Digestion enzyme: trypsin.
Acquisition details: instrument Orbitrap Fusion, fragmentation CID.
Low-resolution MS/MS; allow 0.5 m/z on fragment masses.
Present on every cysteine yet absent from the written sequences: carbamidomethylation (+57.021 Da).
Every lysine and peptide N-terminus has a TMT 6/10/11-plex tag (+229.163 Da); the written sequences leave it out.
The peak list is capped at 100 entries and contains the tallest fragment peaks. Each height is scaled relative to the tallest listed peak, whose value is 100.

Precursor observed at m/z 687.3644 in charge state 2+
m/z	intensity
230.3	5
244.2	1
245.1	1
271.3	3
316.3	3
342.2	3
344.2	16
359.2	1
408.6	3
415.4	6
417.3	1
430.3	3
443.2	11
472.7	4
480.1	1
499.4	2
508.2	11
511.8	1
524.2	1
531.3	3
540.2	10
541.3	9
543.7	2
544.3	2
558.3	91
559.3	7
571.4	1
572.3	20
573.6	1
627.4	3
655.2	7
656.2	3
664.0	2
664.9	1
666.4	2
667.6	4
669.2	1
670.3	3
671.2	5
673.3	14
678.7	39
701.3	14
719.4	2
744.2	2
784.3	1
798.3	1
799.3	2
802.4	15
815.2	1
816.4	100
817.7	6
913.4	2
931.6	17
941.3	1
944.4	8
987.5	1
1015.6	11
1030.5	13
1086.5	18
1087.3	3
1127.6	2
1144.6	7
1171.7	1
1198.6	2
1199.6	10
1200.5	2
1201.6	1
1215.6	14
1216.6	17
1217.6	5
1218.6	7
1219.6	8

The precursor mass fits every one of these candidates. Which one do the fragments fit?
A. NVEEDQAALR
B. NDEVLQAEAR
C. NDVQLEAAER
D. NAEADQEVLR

The peptide is NVEEDQAALR (A). b and y ions that find a matching peak: 16 for A, 3 for B, 7 for C and 8 for D.

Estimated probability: 99%
Peak annotations: 316.3 [a1]; 342.2 [y3-17]; 344.2 [b1]; 359.2 [y3]; 415.4 [a2]; 430.3 [y4]; 443.2 [b2]; 558.3 [y5]; 559.3 [y5 M+1]; 572.3 [b3]; 655.2 [y6-18]; 673.3 [y6]; 678.7 [p-18^2+]; 701.3 [b4]; 799.3 [b5-17]; 802.4 [y7]; 816.4 [b5]; 913.4 [y8-18]; 944.4 [b6]; 1015.6 [b7]; 1030.5 [y9]; 1086.5 [b8]; 1087.3 [b8 M+1]; 1199.6 [b9]; 1200.5 [b9 M+1]